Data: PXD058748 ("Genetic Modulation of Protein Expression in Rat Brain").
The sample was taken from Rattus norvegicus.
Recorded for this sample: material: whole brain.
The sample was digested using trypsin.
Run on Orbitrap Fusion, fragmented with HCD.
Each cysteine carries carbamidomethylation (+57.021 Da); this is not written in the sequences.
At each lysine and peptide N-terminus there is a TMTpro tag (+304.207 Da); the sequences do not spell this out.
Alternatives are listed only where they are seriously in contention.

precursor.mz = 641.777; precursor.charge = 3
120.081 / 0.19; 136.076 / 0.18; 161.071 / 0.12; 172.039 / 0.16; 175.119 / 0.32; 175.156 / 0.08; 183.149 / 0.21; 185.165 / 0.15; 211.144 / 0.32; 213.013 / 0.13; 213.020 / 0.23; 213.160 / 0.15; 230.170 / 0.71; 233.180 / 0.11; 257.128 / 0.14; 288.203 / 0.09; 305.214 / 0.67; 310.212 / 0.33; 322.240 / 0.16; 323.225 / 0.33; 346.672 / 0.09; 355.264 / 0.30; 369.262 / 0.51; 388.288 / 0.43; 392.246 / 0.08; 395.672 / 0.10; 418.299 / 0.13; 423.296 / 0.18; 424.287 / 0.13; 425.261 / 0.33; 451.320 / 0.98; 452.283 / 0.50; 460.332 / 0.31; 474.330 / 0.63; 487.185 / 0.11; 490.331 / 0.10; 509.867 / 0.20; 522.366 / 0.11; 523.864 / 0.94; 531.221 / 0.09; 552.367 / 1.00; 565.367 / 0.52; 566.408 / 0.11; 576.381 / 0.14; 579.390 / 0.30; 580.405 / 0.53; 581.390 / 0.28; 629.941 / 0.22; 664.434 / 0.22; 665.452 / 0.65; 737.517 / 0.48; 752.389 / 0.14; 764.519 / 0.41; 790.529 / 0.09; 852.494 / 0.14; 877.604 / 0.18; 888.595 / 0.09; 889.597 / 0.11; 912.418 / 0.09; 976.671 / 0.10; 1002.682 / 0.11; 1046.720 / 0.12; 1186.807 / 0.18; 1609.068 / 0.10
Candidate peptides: {"KPIVIVLTK": "99%"}
Modified residues: only the fixed ones
Molecular formula: C73[13C]21H166N14[15N]6O20
Bond coverage: 7 of 8
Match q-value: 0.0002
Observed mass: 1922.309 Da
Stretches of unproven order: P2-I3
Labelled peaks: 305.214 [cleaved tag]; 310.212 [internal PIV]; 369.262 [b1(2+)]; 423.296 [internal PIVI]; 451.320 [y1]; 474.330 [b3(2+)]; 522.366 [internal PIVIV]; 523.864 [b4(2+)]; 552.367 [y2]; 580.405 [b5(2+)]; 629.941 [b6(2+)]; 665.452 [y3]; 737.517 [b1]; 764.519 [y4]; 877.604 [y5]; 976.671 [y6]; 1046.720 [b4]; 1186.807 [y8]